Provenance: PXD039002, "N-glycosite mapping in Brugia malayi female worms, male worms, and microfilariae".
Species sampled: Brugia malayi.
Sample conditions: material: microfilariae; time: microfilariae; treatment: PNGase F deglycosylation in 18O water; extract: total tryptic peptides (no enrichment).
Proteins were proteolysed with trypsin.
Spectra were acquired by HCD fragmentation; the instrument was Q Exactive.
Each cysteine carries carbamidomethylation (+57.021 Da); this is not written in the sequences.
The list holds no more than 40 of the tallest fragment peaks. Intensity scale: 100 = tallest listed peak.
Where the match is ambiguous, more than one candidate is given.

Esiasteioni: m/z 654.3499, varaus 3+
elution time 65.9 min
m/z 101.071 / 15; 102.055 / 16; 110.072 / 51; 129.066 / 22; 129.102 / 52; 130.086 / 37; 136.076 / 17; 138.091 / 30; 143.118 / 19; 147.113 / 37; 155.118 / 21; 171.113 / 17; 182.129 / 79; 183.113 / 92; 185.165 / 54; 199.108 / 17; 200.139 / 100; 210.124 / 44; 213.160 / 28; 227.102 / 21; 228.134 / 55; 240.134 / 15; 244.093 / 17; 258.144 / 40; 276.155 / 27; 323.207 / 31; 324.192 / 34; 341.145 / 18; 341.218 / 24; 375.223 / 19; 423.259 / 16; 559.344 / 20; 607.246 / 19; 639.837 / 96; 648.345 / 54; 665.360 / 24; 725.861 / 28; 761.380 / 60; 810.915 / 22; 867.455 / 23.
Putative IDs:
1. QVLVAGDPENEHIALVEK (confidence 99%)
Formula: C86H141N23O29
Theoretical neutral mass: 1960.0266 Da
Mass error: +0.7 ppm
Explained intensity: 82%
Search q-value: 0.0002
From protein: Bm6087 (Bm6087, A0A0H5S2U1)
Protein positions: 377-394
Species: Brugia malayi
Neutral mass: 1960.028 Da
Interpreted peaks: a2 200.139, y11++ 639.837, y14++ 761.380, b2 228.134, internal VL-CO 185.165, parent-H2O+++ 648.345, y1-H2O 129.102, immonium H 110.072, b2-H2O 210.124, y2-H2O 258.144, y1-NH3 130.086, y1 147.113, b3-NH3 324.192, b3-H2O 323.207, internal VL 213.160, y13++ 725.861, y2 276.155, b7-H2O 665.360, b3 341.218, y16++ 867.455, y15++ 810.915, internal AG 129.066, internal PE 227.102, y5 559.344, internal PENEH 607.246, y3 375.223, internal VA-CO 143.118, internal PEN 341.145, internal EN 244.093, internal PE-CO 199.108, internal VA 171.113, b4-NH3 423.259, immonium E 102.055, a1 101.071